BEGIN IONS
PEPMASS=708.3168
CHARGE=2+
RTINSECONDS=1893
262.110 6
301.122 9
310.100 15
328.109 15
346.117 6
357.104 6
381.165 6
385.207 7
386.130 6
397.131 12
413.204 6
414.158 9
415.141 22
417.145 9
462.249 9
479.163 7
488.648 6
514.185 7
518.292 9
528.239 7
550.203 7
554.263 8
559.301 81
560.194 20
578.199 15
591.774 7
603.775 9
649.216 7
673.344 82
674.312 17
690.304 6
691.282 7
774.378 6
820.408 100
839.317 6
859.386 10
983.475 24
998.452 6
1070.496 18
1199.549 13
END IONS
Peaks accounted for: {"y4": 462.249, "y5 +P": 559.301, "y6 +N": 673.344, "y7 +F": 820.408, "y8 +Y": 983.475, "y9 +S": 1070.496, "y10 +E": 1199.549, "b3 +ESE": 346.117, "b3-18": 328.109, "b4-18": 415.141, "b5-18": 578.199, "b7-18": 839.317, "internal NPSD": 414.158}
Rank 1: ESESYFNPSDIK - firm, 99%
Modified residues: none
Mass error: -4.4 ppm
Share of listed intensity explained: 64%
Bond coverage: 7 of 11
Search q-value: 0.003
Observed mass: 1414.619 Da
Order not fixed by the main ion series: E1-S2, S9-K12

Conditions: The study asks how antifreeze protein III (AFP III) protects cynomolgus macaque sperm during cryopreservation. Sperm proteomes of three groups were compared: fresh sperm, sperm frozen-thawed without AFP III, and sperm frozen-thawed with 0.1 µg/ml AFP III. The sample: organism: Macaca fascicularis; material: sperm. Proteins were cut into peptides with trypsin. Which instrument? timsTOF Pro.